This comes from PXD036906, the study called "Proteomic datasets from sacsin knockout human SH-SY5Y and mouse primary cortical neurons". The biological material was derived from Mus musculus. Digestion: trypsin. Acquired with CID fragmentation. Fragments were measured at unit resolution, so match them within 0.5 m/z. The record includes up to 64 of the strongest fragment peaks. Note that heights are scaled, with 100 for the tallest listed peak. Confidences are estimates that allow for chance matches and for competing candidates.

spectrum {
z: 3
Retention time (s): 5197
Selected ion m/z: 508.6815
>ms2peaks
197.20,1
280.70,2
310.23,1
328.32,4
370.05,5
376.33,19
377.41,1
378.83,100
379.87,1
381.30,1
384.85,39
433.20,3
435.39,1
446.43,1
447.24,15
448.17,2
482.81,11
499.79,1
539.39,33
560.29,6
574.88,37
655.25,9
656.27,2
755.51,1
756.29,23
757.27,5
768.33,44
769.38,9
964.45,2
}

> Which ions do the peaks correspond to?
280.70 y_3++ | 328.32 b_4++ | 376.33 y_1 or b_5-NH3++ | 378.83 y_5++ | 384.85 b_5++ | 433.20 b_6++ | 447.24 y_2 | 448.17 y_2 M+1 | 482.81 b_7++ | 539.39 b_8++ | 560.29 y_3 | 574.88 b_9++ | 655.25 b_4 | 656.27 b_4 M+1 | 756.29 y_5 | 757.27 y_5 M+1 | 768.33 b_5 | 769.38 b_5 M+1 | 964.45 b_7

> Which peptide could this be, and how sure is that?
[+229.1629]-VVNIIPVIAK[+229.1629]
Estimated confidence: 0.99

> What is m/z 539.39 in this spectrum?
The peak at m/z 539.39 is b_8++: the first 8 residues (VVNIIPVI), charge 2+.

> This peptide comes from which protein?
Neuronal-specific septin-3 (Septin3, Q9Z1S5), residues 199 to 208.

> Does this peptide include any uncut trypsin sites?
Zero missed sites.

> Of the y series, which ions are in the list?
y2, y3 and y5.